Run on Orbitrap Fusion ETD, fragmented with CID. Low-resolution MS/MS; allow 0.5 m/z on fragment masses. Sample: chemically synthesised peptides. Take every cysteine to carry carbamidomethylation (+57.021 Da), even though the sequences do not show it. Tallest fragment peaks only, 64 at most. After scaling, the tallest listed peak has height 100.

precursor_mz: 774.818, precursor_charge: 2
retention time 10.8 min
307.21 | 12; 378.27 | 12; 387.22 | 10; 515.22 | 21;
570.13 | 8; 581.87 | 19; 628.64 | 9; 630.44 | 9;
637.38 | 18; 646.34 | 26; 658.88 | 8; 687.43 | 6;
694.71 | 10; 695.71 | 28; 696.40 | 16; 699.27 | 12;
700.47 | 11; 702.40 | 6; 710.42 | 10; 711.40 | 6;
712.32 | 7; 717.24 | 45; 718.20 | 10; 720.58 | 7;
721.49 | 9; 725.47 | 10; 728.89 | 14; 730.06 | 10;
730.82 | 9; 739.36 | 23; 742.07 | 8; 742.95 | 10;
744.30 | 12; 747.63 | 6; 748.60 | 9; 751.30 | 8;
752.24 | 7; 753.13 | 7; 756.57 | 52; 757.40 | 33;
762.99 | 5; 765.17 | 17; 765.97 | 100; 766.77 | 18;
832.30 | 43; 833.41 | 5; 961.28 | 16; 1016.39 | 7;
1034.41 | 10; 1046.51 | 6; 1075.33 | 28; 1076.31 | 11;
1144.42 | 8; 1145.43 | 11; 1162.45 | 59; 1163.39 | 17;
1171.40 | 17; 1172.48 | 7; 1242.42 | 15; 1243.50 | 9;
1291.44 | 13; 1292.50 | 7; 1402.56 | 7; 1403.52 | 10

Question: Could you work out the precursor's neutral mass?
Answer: Taking the proton mass 1.00728 off the m/z and then multiplying by 2 gives 1547.621 Da.

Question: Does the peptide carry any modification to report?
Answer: None.

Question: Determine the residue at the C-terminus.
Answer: It is lysine (K).

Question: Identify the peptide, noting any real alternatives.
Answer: ASVESNEDSDHACK - 99%

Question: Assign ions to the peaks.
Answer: y2 = 307.21, y3 = 378.27, b4 = 387.22, y4 = 515.22, b6-H2O = 570.13, y10(2+) = 581.87, y11-H2O(2+) = 637.38, y11(2+) = 646.34, y12(2+) = 695.71, b7-H2O or y6-H2O = 699.27, y6 or b7 = 717.24, y13(2+) = 739.36, precursor-H2O(2+) = 765.97, y7 = 832.30, y7 M+1 = 833.41, y8 = 961.28, b10-H2O = 1016.39, b10 = 1034.41, y9 = 1075.33, y9 M+1 = 1076.31, y10-H2O = 1144.42, y10 = 1162.45, y10 M+1 = 1163.39, b11 = 1171.40, b11 M+1 = 1172.48, b12 = 1242.42, b12 M+1 = 1243.50, y11 = 1291.44, y11 M+1 = 1292.50, b13 = 1402.56

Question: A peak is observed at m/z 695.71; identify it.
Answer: m/z 695.71 is labelled y12(2+), which refers to the last 12 residues (VESNEDSDHACK), charge 2+.

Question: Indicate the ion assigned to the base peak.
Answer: The ion observed at m/z 765.97 is precursor-H2O(2+). It represents the whole peptide after loss of water.

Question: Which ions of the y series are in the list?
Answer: y2, y3, y4, y7, y8, y9, y10, y11, y12 and y13.

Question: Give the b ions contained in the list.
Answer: b4, b10, b11, b12 and b13.